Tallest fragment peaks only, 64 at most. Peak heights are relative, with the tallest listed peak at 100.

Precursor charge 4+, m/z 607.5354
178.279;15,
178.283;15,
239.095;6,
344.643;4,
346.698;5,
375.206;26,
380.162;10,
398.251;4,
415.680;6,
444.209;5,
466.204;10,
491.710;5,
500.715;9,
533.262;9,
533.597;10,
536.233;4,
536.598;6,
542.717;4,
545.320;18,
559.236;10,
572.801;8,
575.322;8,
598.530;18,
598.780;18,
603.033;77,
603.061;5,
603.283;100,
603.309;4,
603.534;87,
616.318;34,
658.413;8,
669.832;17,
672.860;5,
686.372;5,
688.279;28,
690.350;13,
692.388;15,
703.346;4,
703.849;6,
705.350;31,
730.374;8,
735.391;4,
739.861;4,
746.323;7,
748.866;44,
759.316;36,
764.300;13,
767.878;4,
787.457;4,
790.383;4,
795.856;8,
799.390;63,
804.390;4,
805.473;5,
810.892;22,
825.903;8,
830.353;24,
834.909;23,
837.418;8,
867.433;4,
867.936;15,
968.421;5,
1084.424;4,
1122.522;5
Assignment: KDEADEAATSAMRDVFDTVPMK
Match probability: 99%
Formula: C101H163N27O38S2 | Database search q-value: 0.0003 | Source protein: Fructose-1,6-bisphosphatase class 2 (glpX, Q03224) | Protein positions: 29-50 | Protein's organism: Bacillus subtilis | Residues whose order the peaks leave open: K1-A4, M12-D14, T18-V19, P20-K22
Interpreted peaks: 344.64 is b6 2+; 375.21 is y3; 380.16 is b7 2+; 415.68 is b8 2+; 444.21 is b4; 466.20 is b9 2+; 500.72 is b10-H2O 2+; 533.26 is y14 3+; 533.60 is y14 3+ isotope; 536.23 is b11-H2O 2+; 559.24 is b5; 575.32 is y5; 603.03 is prec-H2O 4+; 603.28 is prec-NH3 4+; 603.53 is prec-NH3 4+ isotope; 669.83 is y11 2+; 688.28 is b6; 690.35 is y6; 705.35 is y12 2+; 739.86 is y13-H2O 2+; 746.32 is b14 2+; 748.87 is y13 2+; 759.32 is b7; 790.38 is y14-H2O 2+; 795.86 is b15 2+; 799.39 is y14 2+; 825.90 is y15-H2O 2+; 830.35 is b8; 834.91 is y15 2+; 837.42 is y7; 968.42 is b18-H2O 2+

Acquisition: The specimen is from Bacillus subtilis subsp. subtilis str. 168. Peptides were produced with trypsin as the protease. Acquired on Orbitrap Fusion Lumos.